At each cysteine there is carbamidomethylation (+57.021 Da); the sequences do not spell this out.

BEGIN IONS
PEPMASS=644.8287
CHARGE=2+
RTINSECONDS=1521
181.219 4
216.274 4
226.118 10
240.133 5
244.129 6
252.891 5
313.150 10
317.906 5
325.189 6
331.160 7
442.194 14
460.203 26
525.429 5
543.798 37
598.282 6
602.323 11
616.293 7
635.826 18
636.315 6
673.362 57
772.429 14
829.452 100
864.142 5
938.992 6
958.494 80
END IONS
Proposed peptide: SDKEGVANALER - firm, 99%
Formula: C52H89N17O21 | Share of listed intensity explained: 88% | Taxon: Chaetomium thermophilum | Precursor neutral mass: 1287.643 Da
Fragment annotation:
y5: 602.323
y6 +A: 673.362
y7 +V: 772.429
y8 +G: 829.452
y9 +E: 958.494
y10^2 +K: 543.798
b3 +SDK: 331.160
b4 +E: 460.203
b6 +GV: 616.293
b3-H2O: 313.150
b4-H2O: 442.194
b6-H2O: 598.282
parent-H2O^2: 635.826
parent-NH3^2: 636.315
int(DK): 244.129

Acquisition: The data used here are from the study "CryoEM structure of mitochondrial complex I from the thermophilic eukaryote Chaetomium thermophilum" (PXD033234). The sample originates from Thermochaetoides thermophila. Experimental condition: material: purified mitochondrial complex I. Proteolytic enzyme: trypsin. Fragmentation was carried out by HCD, with Orbitrap Fusion Lumos as the instrument.